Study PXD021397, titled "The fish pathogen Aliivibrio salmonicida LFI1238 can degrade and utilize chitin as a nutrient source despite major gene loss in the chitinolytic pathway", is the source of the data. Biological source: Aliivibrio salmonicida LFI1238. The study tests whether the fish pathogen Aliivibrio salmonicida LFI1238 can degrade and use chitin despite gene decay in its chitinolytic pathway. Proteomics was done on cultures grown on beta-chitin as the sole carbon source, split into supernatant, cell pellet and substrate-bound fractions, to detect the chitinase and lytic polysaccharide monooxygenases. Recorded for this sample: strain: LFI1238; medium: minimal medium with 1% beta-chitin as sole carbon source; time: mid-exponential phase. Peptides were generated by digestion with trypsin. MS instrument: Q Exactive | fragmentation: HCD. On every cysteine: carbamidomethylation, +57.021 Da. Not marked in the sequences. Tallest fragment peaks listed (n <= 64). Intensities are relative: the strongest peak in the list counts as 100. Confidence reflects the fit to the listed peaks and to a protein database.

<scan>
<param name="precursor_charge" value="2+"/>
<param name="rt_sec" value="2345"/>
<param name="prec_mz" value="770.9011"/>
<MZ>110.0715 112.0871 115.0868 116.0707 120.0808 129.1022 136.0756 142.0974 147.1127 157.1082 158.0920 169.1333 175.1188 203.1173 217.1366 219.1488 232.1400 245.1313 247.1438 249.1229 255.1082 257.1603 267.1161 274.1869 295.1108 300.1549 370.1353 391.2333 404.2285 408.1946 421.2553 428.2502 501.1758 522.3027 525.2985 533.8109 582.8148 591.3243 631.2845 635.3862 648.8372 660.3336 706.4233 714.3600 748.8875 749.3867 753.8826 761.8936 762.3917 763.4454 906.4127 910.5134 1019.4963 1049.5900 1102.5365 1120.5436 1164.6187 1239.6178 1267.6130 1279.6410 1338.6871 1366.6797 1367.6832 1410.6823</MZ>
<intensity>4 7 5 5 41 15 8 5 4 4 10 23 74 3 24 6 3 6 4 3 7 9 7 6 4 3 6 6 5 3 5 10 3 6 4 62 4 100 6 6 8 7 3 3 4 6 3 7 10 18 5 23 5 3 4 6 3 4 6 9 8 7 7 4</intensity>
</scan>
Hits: {"IMDDRFGALTFVR": 0.99}
Modifications: none; Mass error: +0.6 ppm; Backbone bonds with an ion: 12 of 12; From protein: Elongation factor G (fusA, B6ENH1); Order taken from the database: none
Peak annotations: y1 = 175.1188, y2 = 274.1869, y3 = 421.2553, y4 = 522.3027, y5 = 635.3862, y6 = 706.4233, y7 = 763.4454, y8 = 910.5134, y9 2+ = 533.8109, y10 2+ = 591.3243, y11 2+ = 648.8372, y12 2+ = 714.3600, b2 = 245.1313, b5 = 631.2845, b8 = 906.4127, b9 = 1019.4963, b10 = 1120.5436, b11 = 1267.6130, b12 = 1366.6797, y1-H2O = 157.1082, y1-NH3 = 158.0920, y2-NH3 = 257.1603, y3-NH3 = 404.2285, y9-NH3 = 1049.5900, y9-NH3 2+ = 525.2985, y10-NH3 = 1164.6187, y10-NH3 2+ = 582.8148, y11-NH3 = 1279.6410, y12-NH3 = 1410.6823, b10-H2O = 1102.5365, a2 = 217.1366, a11 = 1239.6178, a12 = 1338.6871, prec-H2O 2+ = 761.8936, prec-NH3 2+ = 762.3917, int(FV-CO) = 219.1488, int(FV) = 247.1438, int(TF) = 249.1229, imm R-NH3 = 112.0871, imm F = 120.0808, b12 isotope = 1367.6832